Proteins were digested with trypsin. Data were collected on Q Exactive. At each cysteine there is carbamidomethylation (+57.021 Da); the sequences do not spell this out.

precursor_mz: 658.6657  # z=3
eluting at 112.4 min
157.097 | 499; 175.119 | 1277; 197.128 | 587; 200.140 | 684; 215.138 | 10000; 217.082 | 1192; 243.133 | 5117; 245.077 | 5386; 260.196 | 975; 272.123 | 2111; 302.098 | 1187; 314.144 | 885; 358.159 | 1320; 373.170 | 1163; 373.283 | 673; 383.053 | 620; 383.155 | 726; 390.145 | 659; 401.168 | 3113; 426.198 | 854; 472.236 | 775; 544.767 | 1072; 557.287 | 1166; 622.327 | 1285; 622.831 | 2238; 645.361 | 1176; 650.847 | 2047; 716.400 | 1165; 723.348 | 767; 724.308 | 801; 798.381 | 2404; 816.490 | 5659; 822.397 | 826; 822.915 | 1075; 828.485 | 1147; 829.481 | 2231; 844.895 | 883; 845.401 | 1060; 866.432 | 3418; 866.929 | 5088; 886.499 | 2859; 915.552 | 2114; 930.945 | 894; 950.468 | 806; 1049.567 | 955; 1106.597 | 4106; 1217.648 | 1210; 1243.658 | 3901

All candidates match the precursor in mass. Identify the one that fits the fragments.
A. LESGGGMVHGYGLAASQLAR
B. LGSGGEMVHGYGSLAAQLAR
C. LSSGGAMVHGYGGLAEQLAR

A, that is, LESGGGMVHGYGLAASQLAR. Count of matched b and y ions: 13 for A, 8 for B and 2 for C.

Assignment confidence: almost certain, 99%
Marked peaks:
* 175.12 = y1
* 215.14 = a2
* 217.08 = internal-ES
* 243.13 = b2
* 426.20 = b5-H2O
* 622.33 = y12^2
* 645.36 = y6
* 716.40 = y7
* 822.92 = y17^2
* 829.48 = y8
* 866.43 = y18^2
* 866.93 = y18^2 isotope
* 886.50 = y9
* 930.95 = y19^2
* 1049.57 = y10
* 1106.60 = y11
* 1243.66 = y12